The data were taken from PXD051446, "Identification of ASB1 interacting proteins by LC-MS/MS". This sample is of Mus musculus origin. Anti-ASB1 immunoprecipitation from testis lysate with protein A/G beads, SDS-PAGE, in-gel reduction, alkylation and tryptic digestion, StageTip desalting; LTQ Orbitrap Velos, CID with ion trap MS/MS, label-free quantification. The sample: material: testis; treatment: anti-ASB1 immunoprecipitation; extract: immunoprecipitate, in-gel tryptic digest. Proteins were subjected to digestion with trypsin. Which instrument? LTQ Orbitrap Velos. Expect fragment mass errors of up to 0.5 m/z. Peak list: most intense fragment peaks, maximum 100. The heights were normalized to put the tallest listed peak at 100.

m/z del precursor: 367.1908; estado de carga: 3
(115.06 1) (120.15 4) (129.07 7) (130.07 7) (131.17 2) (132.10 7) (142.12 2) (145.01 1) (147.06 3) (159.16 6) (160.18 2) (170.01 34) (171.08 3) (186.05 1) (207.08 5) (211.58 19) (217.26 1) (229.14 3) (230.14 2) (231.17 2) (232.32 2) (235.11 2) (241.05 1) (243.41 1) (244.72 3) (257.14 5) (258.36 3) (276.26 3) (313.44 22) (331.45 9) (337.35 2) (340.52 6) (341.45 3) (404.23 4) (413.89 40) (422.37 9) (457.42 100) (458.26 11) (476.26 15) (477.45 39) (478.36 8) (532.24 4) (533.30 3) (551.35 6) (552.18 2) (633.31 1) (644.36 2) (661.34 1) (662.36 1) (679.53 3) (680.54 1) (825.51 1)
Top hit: WSFQEFKK
Posterior probability: 0.99
Alternative assignments: none in contention
Modifications: none
Formula: C54H74N12O13
Precursor mass error: +0.7 ppm
Matched intensity: 57%
Bond coverage: 6 of 7
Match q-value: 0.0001
Source protein: Centrosomal protein of 72 kDa (Cep72, Q9D3R3)
Location: 621-628
Organism: Mus musculus
Precursor neutral mass: 1098.551 Da
Peak identities:
457.42,y7²⁺
413.89,y6²⁺
477.45,b7²⁺
211.58,y3²⁺ or b3²⁺
422.37,y3
130.07,y1-NH3
340.52,y5²⁺
551.35,y4
120.15,immonium F
532.24,b4-NH3
679.53,y5
147.06,y1
552.18,y4 13C
680.54,y5 13C